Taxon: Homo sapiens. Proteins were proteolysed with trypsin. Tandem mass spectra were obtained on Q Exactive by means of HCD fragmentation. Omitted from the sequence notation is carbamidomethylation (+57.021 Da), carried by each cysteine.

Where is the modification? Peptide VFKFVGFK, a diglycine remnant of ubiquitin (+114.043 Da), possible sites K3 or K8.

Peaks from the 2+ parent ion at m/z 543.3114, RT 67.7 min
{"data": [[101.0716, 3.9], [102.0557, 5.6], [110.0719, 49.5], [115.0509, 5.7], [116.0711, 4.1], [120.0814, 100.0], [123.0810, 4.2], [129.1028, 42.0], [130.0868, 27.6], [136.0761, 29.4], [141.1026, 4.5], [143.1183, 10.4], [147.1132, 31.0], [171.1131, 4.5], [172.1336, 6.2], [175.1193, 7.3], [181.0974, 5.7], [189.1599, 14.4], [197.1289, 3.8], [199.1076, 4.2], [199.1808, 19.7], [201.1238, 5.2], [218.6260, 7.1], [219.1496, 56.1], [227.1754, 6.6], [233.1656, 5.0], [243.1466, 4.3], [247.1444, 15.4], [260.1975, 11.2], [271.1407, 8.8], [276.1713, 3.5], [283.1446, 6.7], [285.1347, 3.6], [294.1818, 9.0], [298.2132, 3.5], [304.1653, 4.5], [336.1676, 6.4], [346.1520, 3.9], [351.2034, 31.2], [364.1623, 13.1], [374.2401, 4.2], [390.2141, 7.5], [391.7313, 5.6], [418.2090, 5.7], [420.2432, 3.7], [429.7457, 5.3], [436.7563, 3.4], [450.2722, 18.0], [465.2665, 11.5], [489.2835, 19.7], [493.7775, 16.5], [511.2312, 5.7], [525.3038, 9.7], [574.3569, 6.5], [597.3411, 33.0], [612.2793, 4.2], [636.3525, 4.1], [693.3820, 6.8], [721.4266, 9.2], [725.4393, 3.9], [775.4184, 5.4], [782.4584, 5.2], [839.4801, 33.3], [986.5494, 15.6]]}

The assignment to K3 agrees with y1 at 147.1132, y3 at 351.2034 and y5 at 597.3411, while the assignment to K8 does not. Result: site K3, VFK(+114.04)FVGFK.

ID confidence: 99%
Annotation:
120.0814: imm(F)
219.1496: a2
129.1028: y1-18
839.4801: y6
597.3411: y5
351.2034: y3
147.1132: y1
130.0868: y1-17
489.2835: b3
450.2722: y4
493.7775: y7^2+
986.5494: y7
247.1444: b2
294.1818: y2
390.2141: int. FK(+114.04)
775.4184: b6-17
304.1653: int. FVG
636.3525: b4
420.2432: y6^2+
276.1713: y2-18